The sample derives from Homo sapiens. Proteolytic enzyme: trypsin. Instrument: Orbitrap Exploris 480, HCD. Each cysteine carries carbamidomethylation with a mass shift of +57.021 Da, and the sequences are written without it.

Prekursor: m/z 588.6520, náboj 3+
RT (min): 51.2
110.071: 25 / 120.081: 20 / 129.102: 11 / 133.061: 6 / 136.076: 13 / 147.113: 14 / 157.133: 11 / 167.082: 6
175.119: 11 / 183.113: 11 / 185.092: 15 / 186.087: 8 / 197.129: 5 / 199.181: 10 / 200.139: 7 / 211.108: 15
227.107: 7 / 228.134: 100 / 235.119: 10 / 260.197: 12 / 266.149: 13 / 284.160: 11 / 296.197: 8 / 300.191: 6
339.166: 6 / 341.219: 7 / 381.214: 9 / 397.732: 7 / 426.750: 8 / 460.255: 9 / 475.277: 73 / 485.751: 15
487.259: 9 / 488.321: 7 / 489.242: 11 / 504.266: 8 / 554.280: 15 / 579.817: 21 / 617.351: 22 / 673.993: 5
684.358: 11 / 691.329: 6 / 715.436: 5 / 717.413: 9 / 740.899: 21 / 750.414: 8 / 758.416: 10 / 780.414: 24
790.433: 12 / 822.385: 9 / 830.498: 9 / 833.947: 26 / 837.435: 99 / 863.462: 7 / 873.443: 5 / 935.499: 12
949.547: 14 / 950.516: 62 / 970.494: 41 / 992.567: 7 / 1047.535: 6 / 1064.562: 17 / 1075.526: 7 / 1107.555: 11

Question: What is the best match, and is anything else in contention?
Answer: PSVLFLHPDLGVGGAER, 99%

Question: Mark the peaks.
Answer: immonium H = 110.071; immonium F = 120.081; b2-H2O = 167.082; y1 = 175.119; b2 = 185.092; int. GGA = 186.087; b3-H2O = 266.149; b3 = 284.160; int. SVL = 300.191; b7++ = 397.732; y10++ = 485.751; y5 = 489.242; y11++ = 554.280; b11-H2O++ = 579.817; y13++ = 684.358; y14++ = 740.899; y8 = 758.416; y15++ = 790.433; y16++ = 833.947; y9 = 873.443; y10 = 970.494; y11 = 1107.555

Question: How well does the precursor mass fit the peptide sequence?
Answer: The mass error is -1.4 ppm, as the calculated m/z is 588.6528.

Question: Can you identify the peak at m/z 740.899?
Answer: Identity of m/z 740.899: y14++ - the last 14 residues (LFLHPDLGVGGAER), charge 2+.